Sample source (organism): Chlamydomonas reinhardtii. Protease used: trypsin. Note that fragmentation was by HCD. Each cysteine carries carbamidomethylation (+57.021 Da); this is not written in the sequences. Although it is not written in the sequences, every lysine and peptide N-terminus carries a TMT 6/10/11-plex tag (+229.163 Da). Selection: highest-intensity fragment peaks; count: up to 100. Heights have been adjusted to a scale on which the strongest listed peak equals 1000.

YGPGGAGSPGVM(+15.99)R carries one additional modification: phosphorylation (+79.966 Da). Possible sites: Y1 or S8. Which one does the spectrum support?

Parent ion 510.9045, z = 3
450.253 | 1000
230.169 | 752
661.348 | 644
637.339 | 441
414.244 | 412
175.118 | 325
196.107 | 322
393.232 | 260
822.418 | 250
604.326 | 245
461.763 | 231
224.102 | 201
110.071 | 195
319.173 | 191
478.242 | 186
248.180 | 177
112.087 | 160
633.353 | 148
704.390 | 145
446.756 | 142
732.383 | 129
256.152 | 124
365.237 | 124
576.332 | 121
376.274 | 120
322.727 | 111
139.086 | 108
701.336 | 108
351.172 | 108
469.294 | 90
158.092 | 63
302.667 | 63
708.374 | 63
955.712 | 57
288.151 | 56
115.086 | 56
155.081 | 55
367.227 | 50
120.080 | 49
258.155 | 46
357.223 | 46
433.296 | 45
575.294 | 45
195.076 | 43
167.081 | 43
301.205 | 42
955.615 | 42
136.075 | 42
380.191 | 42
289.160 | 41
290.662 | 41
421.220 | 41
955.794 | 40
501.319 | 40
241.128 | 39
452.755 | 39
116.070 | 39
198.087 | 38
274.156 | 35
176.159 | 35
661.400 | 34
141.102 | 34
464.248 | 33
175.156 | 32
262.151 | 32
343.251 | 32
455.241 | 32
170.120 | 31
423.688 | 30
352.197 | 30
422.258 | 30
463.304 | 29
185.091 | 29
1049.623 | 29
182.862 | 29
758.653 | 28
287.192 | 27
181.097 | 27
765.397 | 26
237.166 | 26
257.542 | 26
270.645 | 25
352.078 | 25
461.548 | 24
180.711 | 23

Agreement with b1 at 393.232, b2 at 450.253 and b5 at 661.348 is found for S8 but not for Y1. S8 carries the modification: YGPGGAGS(+79.97)PGVM(+15.99)R.

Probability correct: 0.99
Fragment assignments: 112.09 [immonium R-NH3]; 136.08 [immonium Y]; 158.09 [y1-NH3]; 175.12 [y1]; 230.17 [intact tag]; 256.15 [y5-CH4SO 2+]; 258.16 [y2-CH4SO]; 288.15 [y5 2+]; 351.17 [y7-H3PO4 2+]; 357.22 [y3-CH4SO]; 365.24 [a1]; 393.23 [b1]; 414.24 [y4-CH4SO]; 421.22 [y3]; 422.26 [a2]; 450.25 [b2]; 478.24 [y4]; 575.29 [y5]; 576.33 [a4]; 604.33 [b4]; 633.35 [a5]; 661.35 [b5]; 701.34 [y7-H3PO4]; 704.39 [a6]; 732.38 [b6]